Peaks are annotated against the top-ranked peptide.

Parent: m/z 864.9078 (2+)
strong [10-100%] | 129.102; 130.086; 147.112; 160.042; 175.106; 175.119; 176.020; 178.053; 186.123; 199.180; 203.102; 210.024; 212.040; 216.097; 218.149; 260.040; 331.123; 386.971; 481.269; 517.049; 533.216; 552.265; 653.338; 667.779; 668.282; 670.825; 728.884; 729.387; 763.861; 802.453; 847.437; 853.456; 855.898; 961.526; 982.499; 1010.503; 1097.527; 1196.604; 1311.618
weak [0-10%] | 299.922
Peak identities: y1 +K at 147.112; y2 +A at 218.149; y5 +C[Carbamidomethyl]KF at 653.338; y7 +SI at 853.456; y8 +E at 982.499; y9 +D at 1097.527; y10 +V at 1196.604; y11 +D at 1311.618; y13++ +SQ at 763.861; b2 +TT at 203.102; b5 +SQD at 533.216; y1-H2O at 129.102; y1-NH3 at 130.086; a2 at 175.106; precursor-H2O++ at 855.898; internal SQD at 331.123
Leading candidate: TTSQDVDESIC[Carbamidomethyl]KFAK
Estimated probability: 0.99
PTMs: carbamidomethylation on C11
Molecular formula: C72H117N19O28S
Calculated monoisotopic mass: 1727.8036 Da
Intensity explained: 38%
Bonds covered: 9 of 14
Source protein: Small ribosomal subunit protein uS15y (RPS13B, P59224)
Location: 28-42
Observed mass: 1727.801 Da

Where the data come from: The sample was taken from Arabidopsis thaliana. The study defines the in vivo protein interactome of the chloroplast mTERF9 protein in Arabidopsis by co-immunoprecipitation followed by mass spectrometry. Immunoprecipitates from the mTERF9 bait line are compared with wild-type controls, each in triplicate and each done in two conditions, coded as with and without (probably RNase treatment). Instrument = Q Exactive.